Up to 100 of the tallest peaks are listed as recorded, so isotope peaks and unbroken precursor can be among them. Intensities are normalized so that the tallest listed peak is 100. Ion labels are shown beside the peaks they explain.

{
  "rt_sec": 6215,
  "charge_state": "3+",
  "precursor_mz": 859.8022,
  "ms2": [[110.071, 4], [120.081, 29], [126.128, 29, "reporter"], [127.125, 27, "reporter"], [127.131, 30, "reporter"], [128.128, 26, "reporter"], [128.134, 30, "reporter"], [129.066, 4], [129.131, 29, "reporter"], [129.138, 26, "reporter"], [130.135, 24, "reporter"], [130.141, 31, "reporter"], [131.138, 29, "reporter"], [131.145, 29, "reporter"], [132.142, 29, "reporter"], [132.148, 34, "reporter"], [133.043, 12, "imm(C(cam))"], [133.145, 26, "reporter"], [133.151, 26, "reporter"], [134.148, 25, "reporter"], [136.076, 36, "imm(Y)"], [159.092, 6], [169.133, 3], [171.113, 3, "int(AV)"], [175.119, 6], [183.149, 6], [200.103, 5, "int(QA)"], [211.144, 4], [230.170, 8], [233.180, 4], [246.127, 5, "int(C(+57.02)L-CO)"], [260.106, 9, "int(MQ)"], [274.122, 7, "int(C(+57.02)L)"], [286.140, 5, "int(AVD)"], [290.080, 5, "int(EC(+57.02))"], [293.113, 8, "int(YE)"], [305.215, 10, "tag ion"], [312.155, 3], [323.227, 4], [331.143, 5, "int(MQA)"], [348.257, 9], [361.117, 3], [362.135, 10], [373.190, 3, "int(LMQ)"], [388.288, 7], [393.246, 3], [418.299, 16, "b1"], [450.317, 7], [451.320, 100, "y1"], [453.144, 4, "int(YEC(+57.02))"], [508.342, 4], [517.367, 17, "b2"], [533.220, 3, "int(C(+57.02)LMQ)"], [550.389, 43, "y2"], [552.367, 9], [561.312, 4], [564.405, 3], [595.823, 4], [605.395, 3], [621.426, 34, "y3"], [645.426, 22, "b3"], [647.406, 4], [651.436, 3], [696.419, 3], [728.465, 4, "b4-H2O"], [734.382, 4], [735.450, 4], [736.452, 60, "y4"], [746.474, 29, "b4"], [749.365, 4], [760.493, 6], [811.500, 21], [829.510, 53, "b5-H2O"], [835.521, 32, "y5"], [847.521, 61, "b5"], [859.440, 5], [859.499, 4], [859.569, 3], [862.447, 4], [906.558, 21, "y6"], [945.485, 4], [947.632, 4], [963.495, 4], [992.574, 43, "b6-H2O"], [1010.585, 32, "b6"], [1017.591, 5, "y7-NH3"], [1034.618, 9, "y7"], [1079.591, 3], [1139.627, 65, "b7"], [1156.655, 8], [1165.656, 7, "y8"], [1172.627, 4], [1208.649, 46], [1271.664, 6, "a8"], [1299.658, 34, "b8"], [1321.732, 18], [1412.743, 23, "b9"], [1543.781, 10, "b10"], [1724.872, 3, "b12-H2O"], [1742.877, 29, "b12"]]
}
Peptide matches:
1) (+304.21)-LVQTTYEC(+57.02)LMQAVDAVK(+304.21) (0.99)
Modified residues: a TMTpro tag on the N-terminus, carbamidomethylation on C8 and a TMTpro tag on K17 | Molecular formula: C101[13C]14H191N23[15N]4O34S2 | Explained intensity: 81% | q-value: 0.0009 | Protein's organism: Rattus norvegicus | Measured neutral mass: 2576.385 Da

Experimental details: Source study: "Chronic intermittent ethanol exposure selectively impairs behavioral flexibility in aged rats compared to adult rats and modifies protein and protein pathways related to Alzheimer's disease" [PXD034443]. Material from Rattus norvegicus was analysed. Conditions of this sample: material: hippocampus; time: young adult (8 weeks old at start); tmt mix: ethanol gavage and water gavage rats; fraction: 15. Proteins were cut into peptides with trypsin. Data acquired on Q Exactive HF.